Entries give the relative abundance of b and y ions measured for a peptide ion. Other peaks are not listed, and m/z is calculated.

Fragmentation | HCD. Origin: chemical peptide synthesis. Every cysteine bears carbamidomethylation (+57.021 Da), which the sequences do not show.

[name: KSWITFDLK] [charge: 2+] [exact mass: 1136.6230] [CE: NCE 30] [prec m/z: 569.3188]
147.11 ... 33 "y1"
216.13 ... 12 "b2"
260.20 ... 100 "y2"
375.22 ... 9 "y3"
402.21 ... 7 "b3"
515.30 ... 10 "b4"
522.29 ... 9 "y4"
616.35 ... 5 "b5"
623.34 ... 37 "y5"
736.42 ... 28 "y6"
763.41 ... 4 "b6"
878.44 ... 62 "b7"
922.50 ... 44 "y7"
991.52 ... 15 "b8"
1009.54 ... 78 "y8"

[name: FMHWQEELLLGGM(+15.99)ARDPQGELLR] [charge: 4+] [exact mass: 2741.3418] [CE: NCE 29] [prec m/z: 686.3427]
175.12 ... 2 "y1"
401.29 ... 2 "y3"
406.73 ... 2 "y7²⁺"
416.18 ... 3 "b3"
430.18 ... 1 "b6²⁺"
494.70 ... 7 "b7²⁺"
510.27 ... 6 "y14³⁺"
542.30 ... 1 "y9²⁺"
551.24 ... 10 "b8²⁺"
577.82 ... 4 "y10²⁺"
587.35 ... 4 "y5"
602.25 ... 2 "b4"
607.79 ... 3 "b9²⁺"
651.34 ... 2 "y11²⁺"
679.85 ... 17 "y12²⁺"
708.36 ... 100 "y13²⁺"
730.31 ... 4 "b5"
764.90 ... 53 "y14²⁺"
812.46 ... 12 "y7"
821.44 ... 14 "y15²⁺"
859.36 ... 4 "b6"
877.98 ... 2 "y16²⁺"
927.49 ... 1 "y8"
988.40 ... 17 "b7"
1101.48 ... 24 "b8"
1214.57 ... 12 "b9"

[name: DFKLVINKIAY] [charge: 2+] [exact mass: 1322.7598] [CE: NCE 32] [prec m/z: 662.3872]
182.08 ... 66 "y1"
253.12 ... 55 "y2"
263.10 ... 17 "b2"
366.20 ... 6 "y3"
391.20 ... 29 "b3"
479.79 ... 6 "b8²⁺"
494.30 ... 19 "y4"
504.28 ... 100 "b4"
531.34 ... 40 "y9²⁺"
536.33 ... 23 "b9²⁺"
571.85 ... 25 "b10²⁺"
603.35 ... 65 "b5"
604.87 ... 14 "y10²⁺"
608.34 ... 23 "y5"
716.43 ... 36 "b6"
721.42 ... 39 "y6"
820.49 ... 34 "y7"
830.48 ... 13 "b7"
933.58 ... 26 "y8"
958.57 ... 27 "b8"
1061.67 ... 6 "y9"
1071.66 ... 14 "b9"
1142.69 ... 6 "b10"